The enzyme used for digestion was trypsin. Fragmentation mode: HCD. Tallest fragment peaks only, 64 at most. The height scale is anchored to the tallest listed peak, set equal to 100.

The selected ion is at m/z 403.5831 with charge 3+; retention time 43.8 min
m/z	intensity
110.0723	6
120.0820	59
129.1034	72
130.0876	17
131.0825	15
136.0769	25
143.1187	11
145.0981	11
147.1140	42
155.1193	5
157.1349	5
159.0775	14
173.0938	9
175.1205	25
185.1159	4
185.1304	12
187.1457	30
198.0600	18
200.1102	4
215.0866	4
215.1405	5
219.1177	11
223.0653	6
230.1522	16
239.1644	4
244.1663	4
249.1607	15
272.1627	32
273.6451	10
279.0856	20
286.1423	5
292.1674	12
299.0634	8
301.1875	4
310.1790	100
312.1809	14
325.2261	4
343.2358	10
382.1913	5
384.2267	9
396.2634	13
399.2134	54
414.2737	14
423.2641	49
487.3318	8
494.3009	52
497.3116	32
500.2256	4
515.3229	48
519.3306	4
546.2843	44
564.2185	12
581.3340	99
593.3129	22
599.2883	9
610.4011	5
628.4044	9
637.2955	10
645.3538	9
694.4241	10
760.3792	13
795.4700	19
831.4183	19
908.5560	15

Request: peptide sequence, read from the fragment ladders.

For the precursor at m/z 403.5831 in charge state 3+, the neutral mass is 1207.727 Da.

y ladder, starting at 19.018 for water plus a proton, read from the C-terminus:
y1 147.1140: +128.0962 = K
y2 310.1790: +163.0650 = Y
y3 423.2641: +113.0851 = L/I
y4 494.3009: +71.0368 = A
y5 581.3340: +87.0331 = S
y6 694.4241: +113.0901 = L/I
y7 795.4700: +101.0459 = T
y8 908.5560: +113.0860 = L/I
MH+ exceeds the last y ion by 300.18, corresponding to an unresolved gap

Reading from the N-terminal end, the b series starts at a proton (1.007):
b2 173.0938: +172.0865 = maybe A + T; order not shown
b3 301.1875: +128.0937 = K
b4 414.2737: +113.0862 = L/I
b5 515.3229: +101.0492 = T
b6 628.4044: +113.0815 = L/I

Putting the steps together: {172.0865}KLTLSALYK. This is not a full sequence. Any L could be I.

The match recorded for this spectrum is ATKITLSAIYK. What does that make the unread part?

172.0865 Da is AT, whose residues add up to 172.085.
Calculated mass 1207.718 Da; observed 1207.727 Da.

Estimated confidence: 0.99
Peak assignments: 129.1034 (y1-H2O), 130.0876 (y1-NH3), 131.0825 (internal SA-CO), 136.0769 (Imm-Y), 145.0981 (a2), 147.1140 (y1), 157.1349 (internal AI-CO), 159.0775 (internal SA), 173.0938 (b2), 185.1304 (internal AI), 187.1457 (internal IT-CO), 215.1405 (internal IT), 230.1522 (internal TK), 249.1607 (b5-H2O^2+), 272.1627 (internal LSA), 292.1674 (y2-H2O), 301.1875 (b3), 310.1790 (y2), 325.2261 (internal TKI-H2O), 343.2358 (internal TKI), 396.2634 (b4-H2O), 414.2737 (b4), 423.2641 (y3), 487.3318 (a5), 494.3009 (y4), 497.3116 (b5-H2O), 515.3229 (b5), 581.3340 (y5), 610.4011 (b6-H2O), 628.4044 (b6), 694.4241 (y6), 795.4700 (y7), 908.5560 (y8)